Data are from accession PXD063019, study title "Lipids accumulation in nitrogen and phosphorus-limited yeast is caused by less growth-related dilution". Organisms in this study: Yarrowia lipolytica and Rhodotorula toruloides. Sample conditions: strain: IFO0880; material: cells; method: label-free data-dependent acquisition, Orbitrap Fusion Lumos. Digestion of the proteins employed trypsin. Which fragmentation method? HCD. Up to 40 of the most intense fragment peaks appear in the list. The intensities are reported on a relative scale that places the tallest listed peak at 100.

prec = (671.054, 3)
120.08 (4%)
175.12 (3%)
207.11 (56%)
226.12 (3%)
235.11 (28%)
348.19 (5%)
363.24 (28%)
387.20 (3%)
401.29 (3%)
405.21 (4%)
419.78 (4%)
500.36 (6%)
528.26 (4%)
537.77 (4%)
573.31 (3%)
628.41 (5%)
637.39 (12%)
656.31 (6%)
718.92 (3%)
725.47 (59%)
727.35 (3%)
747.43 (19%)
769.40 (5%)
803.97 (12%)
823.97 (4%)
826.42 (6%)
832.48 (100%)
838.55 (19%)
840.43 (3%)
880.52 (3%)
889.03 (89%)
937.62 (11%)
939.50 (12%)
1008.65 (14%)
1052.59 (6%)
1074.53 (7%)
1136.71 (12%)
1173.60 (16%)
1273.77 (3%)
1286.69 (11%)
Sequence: SFIGLGYHQAVLPQVILR (confident)
Molecular formula: C95H151N25O23
Matched intensity: 92%
Backbone bonds with an ion: 15 of 17
Fragment ions: 175.12 = y1; 401.29 = y3; 500.36 = y4; 628.41 = y5; 725.47 = y6; 363.24 = y6(2+); 838.55 = y7; 419.78 = y7(2+); 937.62 = y8; 1008.65 = y9; 1136.71 = y10; 1273.77 = y11; 637.39 = y11(2+); 718.92 = y12(2+); 747.43 = y13(2+); 803.97 = y14(2+); 832.48 = y15(2+); 889.03 = y16(2+); 235.11 = b2; 348.19 = b3; 405.21 = b4; 1074.53 = b10; 537.77 = b10(2+); 1173.60 = b11; 1286.69 = b12; 823.97 = y15-NH3(2+); 880.52 = y16-NH3(2+); 387.20 = b4-H2O; 207.11 = a2; 226.12 = int PQ; 120.08 = imm F